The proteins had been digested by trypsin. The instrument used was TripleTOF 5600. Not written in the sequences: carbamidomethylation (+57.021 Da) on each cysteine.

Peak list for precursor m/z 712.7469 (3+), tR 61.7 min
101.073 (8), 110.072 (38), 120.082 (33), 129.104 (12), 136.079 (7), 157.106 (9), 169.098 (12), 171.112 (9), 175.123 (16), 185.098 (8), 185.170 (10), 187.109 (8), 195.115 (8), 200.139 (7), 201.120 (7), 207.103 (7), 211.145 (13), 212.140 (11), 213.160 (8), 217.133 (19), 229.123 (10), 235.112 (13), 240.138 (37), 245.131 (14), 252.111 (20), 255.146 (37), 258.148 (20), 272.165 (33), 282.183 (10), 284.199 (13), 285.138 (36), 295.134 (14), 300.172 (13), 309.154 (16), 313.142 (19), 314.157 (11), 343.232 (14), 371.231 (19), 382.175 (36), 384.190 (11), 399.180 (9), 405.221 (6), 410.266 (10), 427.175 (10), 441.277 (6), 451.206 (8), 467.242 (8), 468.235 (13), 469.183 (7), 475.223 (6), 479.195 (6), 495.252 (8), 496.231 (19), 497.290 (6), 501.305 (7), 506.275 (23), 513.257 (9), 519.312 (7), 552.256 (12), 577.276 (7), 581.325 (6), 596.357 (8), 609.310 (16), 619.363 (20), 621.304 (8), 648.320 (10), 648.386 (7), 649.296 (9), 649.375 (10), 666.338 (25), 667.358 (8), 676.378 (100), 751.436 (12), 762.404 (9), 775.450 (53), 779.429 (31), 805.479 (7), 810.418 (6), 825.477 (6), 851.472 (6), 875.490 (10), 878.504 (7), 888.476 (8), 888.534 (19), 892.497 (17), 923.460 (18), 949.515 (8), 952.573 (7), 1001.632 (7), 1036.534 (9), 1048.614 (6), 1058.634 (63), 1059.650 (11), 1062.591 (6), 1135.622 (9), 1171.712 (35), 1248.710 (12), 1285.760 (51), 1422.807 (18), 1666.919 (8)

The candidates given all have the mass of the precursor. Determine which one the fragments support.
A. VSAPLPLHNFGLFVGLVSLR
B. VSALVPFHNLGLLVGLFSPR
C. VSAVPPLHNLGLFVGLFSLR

B, that is, VSALVPFHNLGLLVGLFSPR.

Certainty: 99%
Labelled peaks:
- 676.378: y_6+
- 1058.634: y_10+
- 775.450: y_7+
- 1285.760: y_12+
- 110.072: immonium H
- 255.146: y_2-NH3+
- 240.138: b_3-H2O+
- 1171.712: y_11+
- 120.082: immonium F
- 666.338: int PFHNLG
- 506.275: y_4+
- 619.363: y_5+
- 258.148: b_3+
- 252.111: int HN
- 496.231: int PFHN
- 888.534: y_8+
- 371.231: b_4+
- 1422.807: y_13+
- 245.131: y_4-NH3++
- 343.232: a_4+
- 284.199: int ALV
- 169.098: b_2-H2O+
- 1248.710: b_12+
- 1135.622: b_11+
- 399.180: int FHN
- 171.112: int LG
- 187.109: b_2+
- 213.160: int LV
- 1666.919: y_15+
- 501.305: y_9++
- 1001.632: y_9+
- 825.477: y_15-NH3++
- 851.472: b_8+